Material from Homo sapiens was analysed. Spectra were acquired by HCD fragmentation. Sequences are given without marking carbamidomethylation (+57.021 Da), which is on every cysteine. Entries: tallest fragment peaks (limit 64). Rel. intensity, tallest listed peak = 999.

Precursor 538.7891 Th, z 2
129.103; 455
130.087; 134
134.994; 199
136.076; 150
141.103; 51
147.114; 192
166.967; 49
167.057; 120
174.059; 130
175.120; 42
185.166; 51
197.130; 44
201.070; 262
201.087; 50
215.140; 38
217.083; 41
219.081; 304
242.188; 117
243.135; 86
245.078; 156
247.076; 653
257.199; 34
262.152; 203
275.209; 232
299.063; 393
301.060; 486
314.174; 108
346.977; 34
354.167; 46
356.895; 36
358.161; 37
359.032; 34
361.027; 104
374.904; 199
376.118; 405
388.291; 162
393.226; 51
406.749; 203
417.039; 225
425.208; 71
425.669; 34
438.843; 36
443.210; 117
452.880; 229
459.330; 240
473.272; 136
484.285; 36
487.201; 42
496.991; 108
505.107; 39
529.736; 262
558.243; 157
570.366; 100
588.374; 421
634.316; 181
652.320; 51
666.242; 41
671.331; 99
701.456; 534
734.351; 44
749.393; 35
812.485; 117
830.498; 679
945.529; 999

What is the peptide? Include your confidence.
MDQ(deam)LEALKK, probability 0.99

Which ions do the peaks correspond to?
mz,ion
129.103,y1-18
130.087,y1-17
147.114,y1
201.087,internal EA
215.140,internal Q(deam)L-28
217.083,internal DQ(deam)-28
219.081,a2
242.188,internal LK
243.135,internal Q(deam)L
245.078,internal DQ(deam)
247.076,b2
257.199,y2-18
275.209,y2
314.174,internal LEA
358.161,internal DQ(deam)L
376.118,b3
388.291,y3
406.749,y7-18^2
459.330,y4
473.272,y8^2
487.201,internal DQ(deam)LE
570.366,y5-18
588.374,y5
701.456,y6
812.485,y7-18
830.498,y7
945.529,y8

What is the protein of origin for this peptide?
Vacuolar protein sorting-associated protein VTA1 homolog (VTA1, Q9NP79), residues 64 to 72.

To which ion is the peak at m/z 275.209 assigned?
m/z: 275.209 | Ion: y2 | Description: the last 2 residues (KK), charge 1+

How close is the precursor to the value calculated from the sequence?
The mass error is +4.9 ppm, as the calculated m/z is 538.7864.

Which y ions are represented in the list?
y1, y2, y3, y4, y5, y6, y7 and y8.